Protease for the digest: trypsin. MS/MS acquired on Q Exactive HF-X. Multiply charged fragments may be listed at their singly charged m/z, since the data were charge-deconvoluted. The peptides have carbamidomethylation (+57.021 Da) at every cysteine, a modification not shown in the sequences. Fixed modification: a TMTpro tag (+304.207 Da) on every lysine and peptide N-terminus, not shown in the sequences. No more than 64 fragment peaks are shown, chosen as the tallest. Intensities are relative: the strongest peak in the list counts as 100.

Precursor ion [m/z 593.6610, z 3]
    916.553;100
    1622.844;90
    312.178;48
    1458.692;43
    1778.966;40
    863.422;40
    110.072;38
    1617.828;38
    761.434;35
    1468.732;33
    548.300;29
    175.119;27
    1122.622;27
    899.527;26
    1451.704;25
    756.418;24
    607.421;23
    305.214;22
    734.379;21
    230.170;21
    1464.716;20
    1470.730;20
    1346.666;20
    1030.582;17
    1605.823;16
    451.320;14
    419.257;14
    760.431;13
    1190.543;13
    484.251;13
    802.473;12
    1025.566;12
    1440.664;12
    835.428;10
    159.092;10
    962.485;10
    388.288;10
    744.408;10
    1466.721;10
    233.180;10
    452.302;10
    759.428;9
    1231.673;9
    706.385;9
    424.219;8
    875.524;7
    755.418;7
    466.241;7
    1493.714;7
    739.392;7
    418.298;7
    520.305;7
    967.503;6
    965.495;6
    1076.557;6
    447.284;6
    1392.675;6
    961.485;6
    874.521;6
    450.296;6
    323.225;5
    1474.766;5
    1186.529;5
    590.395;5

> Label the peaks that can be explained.
159.092 is W immonium, 305.214 is cleaved tag, 419.257 is b1, 451.320 is y1, 466.241 is internal PPDR, 520.305 is a2, 548.300 is b2, 590.395 is y2-17, 607.421 is y2, 706.385 is a3, 734.379 is b3, 802.473 is y4-17, 835.428 is a4, 863.422 is b4, 899.527 is y5-17, 916.553 is y5, 1231.673 is y7, 1778.966 is prec

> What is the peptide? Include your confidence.
* NEWEPPDRK, probability 0.99

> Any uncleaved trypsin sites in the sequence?
1 found, after R8.

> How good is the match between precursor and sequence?
m/z (calc) = 593.6609; error = +0.2 ppm.